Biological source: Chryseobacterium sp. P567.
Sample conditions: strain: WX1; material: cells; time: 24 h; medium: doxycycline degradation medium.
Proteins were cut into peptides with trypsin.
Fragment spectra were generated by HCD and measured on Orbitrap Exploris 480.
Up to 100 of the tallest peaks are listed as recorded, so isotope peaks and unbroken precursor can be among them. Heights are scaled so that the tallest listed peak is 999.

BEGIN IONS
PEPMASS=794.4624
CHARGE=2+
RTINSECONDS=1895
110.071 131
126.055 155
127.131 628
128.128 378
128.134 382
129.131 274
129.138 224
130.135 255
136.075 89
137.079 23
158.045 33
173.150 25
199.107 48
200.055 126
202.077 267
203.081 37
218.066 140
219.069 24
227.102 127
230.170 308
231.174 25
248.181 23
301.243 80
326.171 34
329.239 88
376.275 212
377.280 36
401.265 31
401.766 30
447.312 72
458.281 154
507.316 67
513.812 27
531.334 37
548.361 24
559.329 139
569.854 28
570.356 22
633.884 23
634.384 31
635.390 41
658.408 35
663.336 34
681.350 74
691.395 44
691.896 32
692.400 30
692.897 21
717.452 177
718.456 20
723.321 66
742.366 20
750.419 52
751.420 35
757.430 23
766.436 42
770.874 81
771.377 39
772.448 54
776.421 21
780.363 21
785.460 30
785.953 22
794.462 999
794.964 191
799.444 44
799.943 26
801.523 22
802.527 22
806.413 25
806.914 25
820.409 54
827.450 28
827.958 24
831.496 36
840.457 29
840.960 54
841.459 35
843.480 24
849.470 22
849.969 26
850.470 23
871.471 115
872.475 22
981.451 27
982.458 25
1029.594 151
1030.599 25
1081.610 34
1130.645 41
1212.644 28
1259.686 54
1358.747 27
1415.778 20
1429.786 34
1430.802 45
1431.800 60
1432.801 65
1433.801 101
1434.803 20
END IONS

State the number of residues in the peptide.
It has 10 residues.

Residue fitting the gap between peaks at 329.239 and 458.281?
Between the peaks lies a gap of 129.042, matching glutamate (E), for which the residue mass is 129.043.

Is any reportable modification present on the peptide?
Affirmative: a TMT 6/10/11-plex tag on the N-terminus and a TMT 6/10/11-plex tag on K10.

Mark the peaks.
[(376.275, "y1"), (507.316, "y2"), (717.452, "y4"), (831.496, "y5"), (1029.594, "y7"), (1130.645, "y8"), (1259.686, "y9"), (329.239, "b1"), (458.281, "b2"), (559.329, "b3"), (757.430, "b5"), (871.471, "b6"), (1081.610, "b8"), (1212.644, "b9"), (301.243, "a1"), (531.334, "a3"), (843.480, "a6"), (785.460, "parent-18^2"), (794.462, "parent^2"), (230.170, "whole tag"), (127.131, "tag reporter"), (128.128, "tag reporter"), (128.134, "tag reporter"), (129.131, "tag reporter"), (129.138, "tag reporter"), (130.135, "tag reporter"), (231.174, "whole tag M+1"), (377.280, "y1 M+1"), (718.456, "y4 M+1"), (794.964, "parent^2 M+1"), (872.475, "b6 M+1"), (1030.599, "y7 M+1")]

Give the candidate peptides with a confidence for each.
[+229.1629]-VETPTNPLMK[+229.1629]
Chance of being right: 99%

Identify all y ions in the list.
y1, y2, y4, y5, y7, y8 and y9.

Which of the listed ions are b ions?
b1, b2, b3, b5, b6, b8 and b9.

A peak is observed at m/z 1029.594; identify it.
m/z 1029.594 represents y7, namely the last 7 residues (PTNPLMK), charge 1+.

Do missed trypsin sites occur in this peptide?
No missed cleavages.